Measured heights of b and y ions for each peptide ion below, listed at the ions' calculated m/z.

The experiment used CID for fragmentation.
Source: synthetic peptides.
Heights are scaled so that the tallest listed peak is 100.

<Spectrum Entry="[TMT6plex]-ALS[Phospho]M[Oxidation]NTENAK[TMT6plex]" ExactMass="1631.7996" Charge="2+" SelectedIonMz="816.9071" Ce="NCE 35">
<mzs>301.207 376.276 396.227 414.291 447.313 453.248 526.766 561.356 581.290 610.265 666.807 690.398 728.325 791.446 842.368 905.489 1052.524 1072.458 1186.501 1219.523 1257.538 1332.607</mzs>
<intensities>33 71 2 54 52 11 9 74 8 14 5 45 45 42 21 30 100 22 11 22 24 14</intensities>
<annotation>"b1" "y1" "y5^2" "b2" "y2" "y6^2" "y7^2" "y3" "b3" "y8^2" "y9^2" "y4" "b4" "y5" "b5" "y6" "y7" "b7" "b8" "y8" "b9" "y9"</annotation>
</Spectrum>

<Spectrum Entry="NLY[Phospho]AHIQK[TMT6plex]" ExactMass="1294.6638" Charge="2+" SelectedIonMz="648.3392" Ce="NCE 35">
<mzs>228.134 340.134 376.276 377.742 413.261 460.705 471.164 504.334 534.776 542.201 591.318 617.418 679.260 754.477 792.344 825.514 920.403 1068.544</mzs>
<intensities>5 3 64 20 4 2 13 48 24 20 28 100 18 31 31 23 18 10</intensities>
<annotation>"b2" "b5^2" "y1" "y4^2" "y5^2" "b7^2" "b3" "y2" "y6^2" "b4" "y7^2" "y3" "b5" "y4" "b6" "y5" "b7" "y6"</annotation>
</Spectrum>

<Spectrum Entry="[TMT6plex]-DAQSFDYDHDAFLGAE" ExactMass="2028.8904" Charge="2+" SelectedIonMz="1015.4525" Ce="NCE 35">
<mzs>345.197 389.203 416.234 536.271 544.293 607.309 631.325 654.788 712.302 747.820 778.393 807.839 821.355 859.394 877.897 893.420 906.407 941.926 974.421 1056.484 1137.485 1171.510 1252.512 1308.569 1423.596 1486.612 1494.633 1641.702 1685.708</mzs>
<intensities>2 1 1 2 3 1 2 7 52 78 3 40 100 6 49 25 60 46 2 7 6 18 2 6 8 2 6 2 2</intensities>
<annotation>"b1" "y4" "b2" "y5" "b3" "y6" "b4" "b9^2" "b10^2" "b11^2" "b5" "y14^2" "b12^2" "y8" "b13^2" "b6" "b14^2" "b15^2" "y9" "b7" "y10" "b8" "y11" "b9" "b10" "y13" "b11" "b12" "y15"</annotation>
</Spectrum>

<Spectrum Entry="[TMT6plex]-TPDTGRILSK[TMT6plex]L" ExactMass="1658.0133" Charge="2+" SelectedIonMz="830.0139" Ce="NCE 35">
<mzs>331.218 485.780 489.360 542.322 543.298 558.869 576.392 585.838 616.382 644.345 664.909 689.476 701.367 764.467 802.560 857.468 958.661 970.552 1015.683 1083.636 1116.730 1170.668 1231.757 1328.810</mzs>
<intensities>17 1 4 3 45 100 8 3 2 3 18 9 2 28 13 4 4 2 4 4 59 2 2 34</intensities>
<annotation>"b1" "b7^2" "y2" "b8^2" "b3" "y8^2" "y3" "b9^2" "y9^2" "b4" "y10^2" "y4" "b5" "b10^2" "y5" "b6" "y6" "b7" "y7" "b8" "y8" "b9" "y9" "y10"</annotation>
</Spectrum>

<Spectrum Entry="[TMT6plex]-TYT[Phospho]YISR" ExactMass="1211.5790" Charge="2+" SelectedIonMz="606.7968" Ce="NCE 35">
<mzs>175.119 262.151 331.218 375.235 441.691 494.281 538.298 675.295 719.312 838.359 882.376 951.443 1038.475</mzs>
<intensities>4 22 4 8 38 7 100 15 1 2 2 27 5</intensities>
<annotation>"y1" "y2" "b1" "y3" "y6^2" "b2" "y4" "b3" "y5" "b4" "y6" "b5" "b6"</annotation>
</Spectrum>

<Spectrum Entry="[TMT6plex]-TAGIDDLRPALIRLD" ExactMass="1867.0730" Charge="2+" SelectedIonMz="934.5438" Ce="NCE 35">
<mzs>331.218 402.255 459.276 516.314 533.840 572.361 591.354 629.398 676.890 687.387 700.435 705.409 733.432 769.438 797.488 802.414 811.483 868.025 915.498 953.589 1066.673 1071.600 1181.700 1465.858 1466.833</mzs>
<intensities>2 2 3 1 7 5 5 1 1 44 3 2 3 3 15 100 28 47 2 1 57 8 19 1 1</intensities>
<annotation>"b1" "b2" "b3" "y4" "y9^2" "b4" "y10^2" "y5" "b11^2" "b5" "y6" "y12^2" "b12^2" "y14^2" "y7" "b6" "b13^2" "b14^2" "b7" "y8" "y9" "b8" "y10" "b12" "y13"</annotation>
</Spectrum>

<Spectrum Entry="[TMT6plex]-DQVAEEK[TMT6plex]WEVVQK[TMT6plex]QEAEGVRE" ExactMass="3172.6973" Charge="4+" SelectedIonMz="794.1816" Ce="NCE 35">
<mzs>304.162 345.197 425.568 460.251 473.256 572.324 589.294 629.856 637.849 639.341 643.361 660.331 701.878 722.895 751.412 753.098 758.427 772.404 795.784 800.946 836.951 838.798 844.455 862.477 865.468 868.134 886.485 901.446 905.492 917.432 924.499 943.843 950.514 957.522 958.507 1009.555 1129.143 1137.136 1201.658 1257.694 1258.704 1266.179 1274.690 1301.698 1357.734 1402.749 1501.817</mzs>
<intensities>2 19 5 36 14 17 5 24 12 2 17 36 12 24 21 55 100 38 7 26 38 98 7 31 19 17 26 48 90 12 45 52 14 38 50 5 2 5 2 2 2 2 5 2 2 2 5</intensities>
<annotation>"y2" "b1" "y9^3" "y4" "b2" "b3" "y5" "b7^2" "y9^2" "y14^3" "b4" "y6" "y10^2" "b8^2" "y11^2" "b13^3" "y15^3" "b5" "b14^3" "y12^2" "b10^2" "b15^3" "y17^3" "b16^3" "y13^2" "y18^3" "b11^2" "b6" "b17^3" "y8" "b18^3" "y20^3" "b12^2" "b19^3" "y14^2" "b20^3" "b13^2" "y15^2" "y16^2" "b15^2" "b7" "y17^2" "y9" "y18^2" "b17^2" "y10" "y11"</annotation>
</Spectrum>

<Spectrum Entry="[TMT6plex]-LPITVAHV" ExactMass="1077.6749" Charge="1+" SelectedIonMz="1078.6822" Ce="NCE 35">
<mzs>343.254 425.251 440.307 526.298 553.391 654.439 736.435 753.507 824.544 961.603</mzs>
<intensities>9 1 2 4 14 27 63 56 100 79</intensities>
<annotation>"b1" "y4" "b2" "y5" "b3" "b4" "y7" "b5" "b6" "b7"</annotation>
</Spectrum>

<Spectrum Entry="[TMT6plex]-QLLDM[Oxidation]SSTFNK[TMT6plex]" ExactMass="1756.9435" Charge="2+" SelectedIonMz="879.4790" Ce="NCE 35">
<mzs>358.229 376.276 471.313 584.397 699.424 700.868 825.467 846.459 912.499 1059.534 1174.561 1400.729</mzs>
<intensities>29 14 29 29 100 29 14 71 14 57 14 14</intensities>
<annotation>"b1" "y1" "b2" "b3" "b4" "y10^2" "y5" "b5" "y6" "y7" "y8" "y10"</annotation>
</Spectrum>

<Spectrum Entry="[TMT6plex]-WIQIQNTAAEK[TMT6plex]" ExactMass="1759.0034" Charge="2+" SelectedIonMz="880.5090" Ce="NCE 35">
<mzs>374.724 376.276 416.250 505.318 529.334 576.355 616.346 647.393 657.392 748.440 770.476 862.483 898.535 990.542 1012.578 1103.626 1113.625 1184.662 1231.684 1255.700 1344.768 1384.742</mzs>
<intensities>1 37 65 28 55 33 1 33 100 31 57 49 31 69 25 60 20 20 69 21 57 29</intensities>
<annotation>"y5^2" "y1" "b1" "y2" "b2" "y3" "y9^2" "y4" "b3" "y5" "b4" "y6" "b5" "y7" "b6" "y8" "b7" "b8" "y9" "b9" "y10" "b10"</annotation>
</Spectrum>

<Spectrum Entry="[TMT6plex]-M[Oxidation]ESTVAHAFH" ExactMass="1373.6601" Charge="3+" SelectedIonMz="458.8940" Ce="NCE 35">
<mzs>156.077 187.595 256.124 291.643 303.145 341.177 374.182 377.206 391.701 435.217 499.738 501.250 506.248 511.241 536.768 582.278 593.280 610.303 681.347 694.328 782.394 793.396 864.433</mzs>
<intensities>12 7 21 22 10 17 22 29 15 100 7 32 20 44 31 66 12 43 13 28 4 12 8</intensities>
<annotation>"y1" "y3^2" "y4^2" "y5^2" "y2" "y6^2" "y3" "b1" "y7^2" "y8^2" "y9^2" "b7^2" "b2" "y4" "b8^2" "y5" "b3" "b9^2" "y6" "b4" "y7" "b5" "b6"</annotation>
</Spectrum>

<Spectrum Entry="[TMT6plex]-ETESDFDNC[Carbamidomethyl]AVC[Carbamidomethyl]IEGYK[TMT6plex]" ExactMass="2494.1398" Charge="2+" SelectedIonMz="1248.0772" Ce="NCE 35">
<mzs>359.213 376.276 460.260 539.339 589.303 596.361 664.831 676.335 725.403 791.362 838.487 910.413 938.430 998.518 1053.457 1097.586 1167.500 1168.623 1327.531 1328.654 1398.568 1442.697 1497.636 1557.724 1657.667 1704.792 1770.751 1819.819 1899.794 1906.851 1956.815</mzs>
<intensities>3 6 3 6 15 41 2 7 24 72 13 3 11 56 100 21 14 24 13 21 23 83 38 13 11 40 9 5 20 10 3</intensities>
<annotation>"b1" "y1" "b2" "y2" "b3" "y3" "y9^2" "b4" "y4" "b5" "y5" "y13^2" "b6" "y6" "b7" "y7" "b8" "y8" "b9" "y9" "b10" "y10" "b11" "y11" "b12" "y12" "b13" "y13" "b14" "y14" "b15"</annotation>
</Spectrum>

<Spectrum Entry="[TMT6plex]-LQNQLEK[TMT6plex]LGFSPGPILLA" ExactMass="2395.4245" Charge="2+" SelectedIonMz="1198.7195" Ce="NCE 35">
<mzs>471.313 526.360 583.381 680.434 713.414 741.956 767.466 815.490 826.498 842.516 859.006 906.545 907.532 914.535 936.043 955.541 971.556 984.570 1027.596 1041.112 1084.640 1097.654 1154.196 1312.799 1425.883 1441.898 1482.904 1570.941 1629.973 1684.025 1717.005 1812.083 1871.079 1926.126</mzs>
<intensities>2 2 1 21 11 4 8 12 3 1 17 2 6 4 24 10 4 8 9 39 7 84 100 10 20 7 9 3 23 4 51 3 2 3</intensities>
<annotation>"b2" "y5" "y6" "y7" "b4" "b9^2" "y8" "b10^2" "b5" "y14^2" "b11^2" "y15^2" "b12^2" "y9" "b13^2" "b6" "y10" "b14^2" "y17^2" "b15^2" "y11" "b16^2" "b17^2" "b7" "b8" "y12" "b9" "y13" "b10" "y14" "b11" "y15" "b13" "y16"</annotation>
</Spectrum>

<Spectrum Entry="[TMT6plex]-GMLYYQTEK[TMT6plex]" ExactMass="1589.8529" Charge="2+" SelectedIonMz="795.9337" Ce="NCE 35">
<mzs>287.192 376.276 418.232 505.318 530.779 531.316 606.366 694.380 734.425 857.443 897.488 985.501 1060.551 1086.549 1173.635 1215.592 1304.676</mzs>
<intensities>18 57 54 25 4 64 51 90 41 48 100 44 93 20 42 50 13</intensities>
<annotation>"b1" "y1" "b2" "y2" "y6^2" "b3" "y3" "b4" "y4" "b5" "y5" "b6" "y6" "b7" "y7" "b8" "y8"</annotation>
</Spectrum>